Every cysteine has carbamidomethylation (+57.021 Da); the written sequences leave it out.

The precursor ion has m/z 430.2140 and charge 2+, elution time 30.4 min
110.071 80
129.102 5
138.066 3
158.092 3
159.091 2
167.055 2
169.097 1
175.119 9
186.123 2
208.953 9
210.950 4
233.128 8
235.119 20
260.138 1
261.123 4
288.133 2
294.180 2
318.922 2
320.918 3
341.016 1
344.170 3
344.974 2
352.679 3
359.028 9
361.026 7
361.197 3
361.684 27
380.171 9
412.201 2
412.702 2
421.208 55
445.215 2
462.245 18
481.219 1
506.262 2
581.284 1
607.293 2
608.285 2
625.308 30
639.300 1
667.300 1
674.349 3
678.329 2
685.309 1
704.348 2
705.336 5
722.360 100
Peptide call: HPYTWR
Confidence: 0.99
Modifications: none
Calculated monoisotopic mass: 858.4137 Da
Error: -0.3 ppm
Intensity explained: 86%
Protein match: Protein phosphatase methylesterase 1 (PPME1, Q9Y570)
Position in protein: 283-288
Taxon: Homo sapiens
Residues the ladder does not order: none
Explained peaks:
110.071 80 imm H
129.102 5 ?
138.066 3 ?
158.092 3 y1-NH3
159.091 2 imm W
167.055 2 ?
169.097 1 ?
175.119 9 y1
186.123 2 ?
208.953 9 ?
210.950 4 ?
233.128 8 int(PY-CO)
235.119 20 b2
260.138 1 int(TW-CO)
261.123 4 int(PY)
288.133 2 int(TW)
294.180 2 ?
318.922 2 ?
320.918 3 ?
341.016 1 ?
344.170 3 y2-NH3
344.974 2 ?
352.679 3 y5-H2O^2+
359.028 9 ?
361.026 7 ?
361.197 3 y2
361.684 27 y5^2+
380.171 9 b3-H2O
412.201 2 ?
412.702 2 ?
421.208 55 p-H2O^2+
445.215 2 y3-NH3
462.245 18 y3
481.219 1 b4-H2O
506.262 2 ?
581.284 1 ?
607.293 2 y4-H2O
608.285 2 y4-NH3
625.308 30 y4
639.300 1 ?
667.300 1 b5-H2O
674.349 3 ?
678.329 2 ?
685.309 1 b5
704.348 2 y5-H2O
705.336 5 y5-NH3
722.360 100 y5

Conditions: Organism(s): Homo sapiens. Fragmentation | HCD.